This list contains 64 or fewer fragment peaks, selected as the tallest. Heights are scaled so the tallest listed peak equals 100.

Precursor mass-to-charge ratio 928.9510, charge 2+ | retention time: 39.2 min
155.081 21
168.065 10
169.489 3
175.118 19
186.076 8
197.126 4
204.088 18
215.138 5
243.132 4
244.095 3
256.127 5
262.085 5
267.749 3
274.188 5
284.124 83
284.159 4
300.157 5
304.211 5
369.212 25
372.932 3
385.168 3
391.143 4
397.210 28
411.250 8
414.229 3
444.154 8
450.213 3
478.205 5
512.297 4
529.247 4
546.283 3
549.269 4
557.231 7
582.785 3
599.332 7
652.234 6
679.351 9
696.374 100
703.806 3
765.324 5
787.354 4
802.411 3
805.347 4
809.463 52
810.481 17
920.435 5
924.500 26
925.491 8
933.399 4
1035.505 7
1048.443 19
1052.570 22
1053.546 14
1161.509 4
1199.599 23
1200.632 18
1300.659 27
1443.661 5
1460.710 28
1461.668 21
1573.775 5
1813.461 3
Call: PGEIC(cam)TFQDIPSTHVR
Estimated probability: 0.99
Mods: carbamidomethylation on C5
Monoisotopic mass: 1855.8887 Da
Backbone bonds with an ion: 14 of 15
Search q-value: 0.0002
Protein: Mucin-6 (MUC6, Q6W4X9)
Taxon: Homo sapiens
Peptide ends: one end was not made by the enzyme
Stretches of unproven order: P1-G2
Explained peaks:
y1: 175.118
y2: 274.188
y3: 411.250
y4: 512.297
y5: 599.332
y6: 696.374
y7: 809.463
y8: 924.500
y10: 1199.599
y11: 1300.659
y12: 1460.710
y13: 1573.775
b2: 155.081
b3: 284.124
b4: 397.210
b5: 557.231
b7: 805.347
b8: 933.399
b9: 1048.443
b10: 1161.509
y6-NH3: 679.351
y9-NH3: 1035.505
y12-NH3: 1443.661
b7-H2O: 787.354
a3: 256.127
a4: 369.212
a5: 529.247
parent-NH3++: 920.435
internal EI-CO: 215.138
internal EI: 243.132
internal QD: 244.095
internal C(cam)T: 262.085
internal GEI: 300.157

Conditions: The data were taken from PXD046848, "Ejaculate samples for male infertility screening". The sample was obtained from Homo sapiens. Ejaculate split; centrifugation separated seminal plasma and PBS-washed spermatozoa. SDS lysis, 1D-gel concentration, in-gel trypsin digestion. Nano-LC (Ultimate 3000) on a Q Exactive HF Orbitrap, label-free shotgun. Sample details: material: seminal plasma; clinical group: healthy normozoospermic fertile. Enzymatic digestion was performed using trypsin. The instrument was Q Exactive HF.